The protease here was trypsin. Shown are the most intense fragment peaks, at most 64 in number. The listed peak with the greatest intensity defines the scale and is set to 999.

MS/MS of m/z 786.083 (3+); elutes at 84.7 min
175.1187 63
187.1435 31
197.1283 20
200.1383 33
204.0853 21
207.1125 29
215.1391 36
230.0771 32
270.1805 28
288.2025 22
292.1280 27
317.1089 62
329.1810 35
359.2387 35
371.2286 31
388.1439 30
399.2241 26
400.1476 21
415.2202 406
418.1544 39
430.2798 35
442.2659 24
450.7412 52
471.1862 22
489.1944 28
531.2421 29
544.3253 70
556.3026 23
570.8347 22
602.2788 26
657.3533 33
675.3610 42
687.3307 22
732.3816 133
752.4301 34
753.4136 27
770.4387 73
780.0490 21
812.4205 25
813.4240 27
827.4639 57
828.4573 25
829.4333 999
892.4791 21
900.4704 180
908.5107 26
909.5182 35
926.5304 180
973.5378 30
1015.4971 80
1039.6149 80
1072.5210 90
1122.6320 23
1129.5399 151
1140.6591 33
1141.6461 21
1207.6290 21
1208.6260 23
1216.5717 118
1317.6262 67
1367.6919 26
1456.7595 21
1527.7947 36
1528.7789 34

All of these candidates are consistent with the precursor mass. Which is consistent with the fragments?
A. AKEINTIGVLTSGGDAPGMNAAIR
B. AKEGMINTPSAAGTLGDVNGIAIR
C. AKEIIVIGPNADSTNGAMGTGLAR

Answer: A
Count the b and y ions that match: 29 for A, 5 for B and 5 for C.

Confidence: 99%
Fragment matches:
175.1187,y1
187.1435,TI-CO internal
197.1283,TI-H2O internal
200.1383,b2
215.1391,TI internal
230.0771,GGD internal
270.1805,IGV internal
288.2025,y2
317.1089,SGGD internal
329.1810,b3
359.2387,y3
371.2286,KEI internal
415.2202,y8 2+
430.2798,y4
442.2659,b4
450.7412,y9 2+
544.3253,y5
556.3026,b5
570.8347,b11 2+
657.3533,b6
675.3610,y6
732.3816,y7
752.4301,b7-H2O
753.4136,b7-NH3
770.4387,b7
827.4639,b8
829.4333,y8
900.4704,y9
908.5107,b9-H2O
926.5304,b9
1015.4971,y10
1039.6149,b10
1072.5210,y11
1129.5399,y12
1140.6591,b11
1216.5717,y13
1317.6262,y14
1456.7595,b15
1527.7947,b16